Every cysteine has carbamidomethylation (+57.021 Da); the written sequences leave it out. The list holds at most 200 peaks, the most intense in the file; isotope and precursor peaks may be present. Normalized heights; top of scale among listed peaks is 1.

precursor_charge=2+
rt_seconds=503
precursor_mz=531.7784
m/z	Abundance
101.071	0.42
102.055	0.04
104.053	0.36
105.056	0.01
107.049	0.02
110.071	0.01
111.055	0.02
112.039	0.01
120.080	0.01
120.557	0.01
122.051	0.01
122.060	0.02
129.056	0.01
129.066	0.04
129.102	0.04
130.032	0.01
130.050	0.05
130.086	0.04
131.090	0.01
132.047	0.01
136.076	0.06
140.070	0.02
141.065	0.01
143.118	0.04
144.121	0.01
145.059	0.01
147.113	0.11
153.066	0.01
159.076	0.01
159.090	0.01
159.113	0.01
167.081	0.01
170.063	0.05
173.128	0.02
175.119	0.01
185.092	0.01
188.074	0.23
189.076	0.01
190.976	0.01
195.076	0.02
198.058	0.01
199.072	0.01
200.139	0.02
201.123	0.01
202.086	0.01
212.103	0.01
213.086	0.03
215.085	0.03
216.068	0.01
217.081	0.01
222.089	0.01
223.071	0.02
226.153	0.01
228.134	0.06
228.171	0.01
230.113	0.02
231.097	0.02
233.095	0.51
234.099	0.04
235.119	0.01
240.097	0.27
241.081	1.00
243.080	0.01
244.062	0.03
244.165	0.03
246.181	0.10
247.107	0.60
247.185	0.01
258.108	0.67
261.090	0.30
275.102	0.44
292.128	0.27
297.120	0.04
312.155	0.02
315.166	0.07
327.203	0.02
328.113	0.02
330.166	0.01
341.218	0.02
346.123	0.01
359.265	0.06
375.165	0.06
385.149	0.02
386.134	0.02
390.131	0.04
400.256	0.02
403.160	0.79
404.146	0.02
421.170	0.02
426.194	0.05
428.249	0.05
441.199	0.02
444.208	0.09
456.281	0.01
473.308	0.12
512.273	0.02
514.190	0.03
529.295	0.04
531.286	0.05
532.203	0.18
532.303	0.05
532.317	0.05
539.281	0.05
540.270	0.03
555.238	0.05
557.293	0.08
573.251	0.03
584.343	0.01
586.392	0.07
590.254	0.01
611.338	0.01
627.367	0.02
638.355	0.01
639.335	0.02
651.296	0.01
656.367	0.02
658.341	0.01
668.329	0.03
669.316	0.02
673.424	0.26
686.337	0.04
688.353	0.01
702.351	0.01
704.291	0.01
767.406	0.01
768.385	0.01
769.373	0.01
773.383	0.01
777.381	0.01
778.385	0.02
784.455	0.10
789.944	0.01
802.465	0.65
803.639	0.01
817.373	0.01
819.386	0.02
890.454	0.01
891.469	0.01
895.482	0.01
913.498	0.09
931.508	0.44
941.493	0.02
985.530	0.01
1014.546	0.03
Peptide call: MEESLNIVK
How sure: 99%
PTMs: none; Molecular formula: C45H79N11O16S; Share of listed intensity explained: 36%; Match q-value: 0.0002
Fragment ions: 802.465 (y7) | 233.095 (a2) | 931.508 (y8) | 104.053 (imm(M)) | 261.090 (b2) | 673.424 (y6) | 473.308 (y4) | 147.113 (y1) | 246.181 (y2) | 784.455 (y7-18) | 913.498 (y8-18) | 444.208 (internal ESLN) | 586.392 (y5) | 315.166 (internal SLN) | 359.265 (y3) | 428.249 (internal SLNI) | 130.086 (y1-17) | 129.102 (y1-18) | 390.131 (b3) | 234.099 (a2 isotope) | 102.055 (imm(E)) | 312.155 (internal ESL-18) | 341.218 (internal LNI) | 327.203 (internal NIV) | 328.113 (internal EES-18) | 346.123 (internal EES) | 456.281 (y4-17) | 704.291 (b6) | 247.185 (y2 isotope) | 817.373 (b7) | 228.171 (y2-18) | 330.166 (internal ESL) | 243.080 (b2-18) | 105.056 (imm(M) isotope) | 590.254 (b5) | 131.090 (y1-17 isotope)

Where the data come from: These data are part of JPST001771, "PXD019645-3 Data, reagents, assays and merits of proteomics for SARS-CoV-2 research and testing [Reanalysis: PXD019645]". The study provides deep proteomes of cell line models used in SARS-CoV-2 research (Calu-3, Caco-2, ACE2-transfected A549, Vero E6) and follows proteome changes upon SARS-CoV-2 infection of Vero E6 cells. It also builds spectral libraries for DIA and PRM assays of viral proteins. Proteolytic enzyme: trypsin. The instrument in this experiment was Orbitrap Fusion Lumos.